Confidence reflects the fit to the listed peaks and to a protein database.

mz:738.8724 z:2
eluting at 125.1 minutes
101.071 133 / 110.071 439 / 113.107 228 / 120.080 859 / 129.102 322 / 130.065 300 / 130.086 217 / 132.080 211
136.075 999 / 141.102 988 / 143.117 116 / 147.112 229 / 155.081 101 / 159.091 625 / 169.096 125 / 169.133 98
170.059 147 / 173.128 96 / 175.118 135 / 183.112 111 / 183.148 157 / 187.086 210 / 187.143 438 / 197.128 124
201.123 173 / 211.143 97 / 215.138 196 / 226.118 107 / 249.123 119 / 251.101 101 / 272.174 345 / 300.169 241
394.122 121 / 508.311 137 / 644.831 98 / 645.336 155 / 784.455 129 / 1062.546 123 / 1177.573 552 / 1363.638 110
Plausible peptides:
1. IWDDYYLTFIK (prob. 99%)
Modifications: none
Molecular formula: C74H101N13O19
Precursor mass error: -2.3 ppm
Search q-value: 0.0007
Source protein: exodeoxyribonuclease III (bma-exo-3, A0A0I9N3J3)
Position in protein: 215-225
Organism: Brugia malayi
Neutral mass: 1475.730 Da
Ion assignments: 120.080 is F immonium; 129.102 is y1-18; 130.086 is y1-17; 136.075 is Y immonium; 147.112 is y1; 159.091 is W immonium; 187.143 is LT-28 internal; 197.128 is LT-18 internal; 215.138 is LT internal; 249.123 is TF internal; 272.174 is a2; 300.169 is b2; 394.122 is DDY internal; 508.311 is y4; 784.455 is y6; 1062.546 is y8; 1177.573 is y9; 1363.638 is y10

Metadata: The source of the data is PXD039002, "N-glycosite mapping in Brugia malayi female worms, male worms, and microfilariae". The biological source of the sample is Brugia malayi. Recorded for this sample: material: microfilariae; time: microfilariae; treatment: PNGase F deglycosylation in 18O water; extract: total tryptic peptides (no enrichment). Proteolysis was carried out with trypsin. How were the spectra acquired? On Q Exactive, using HCD.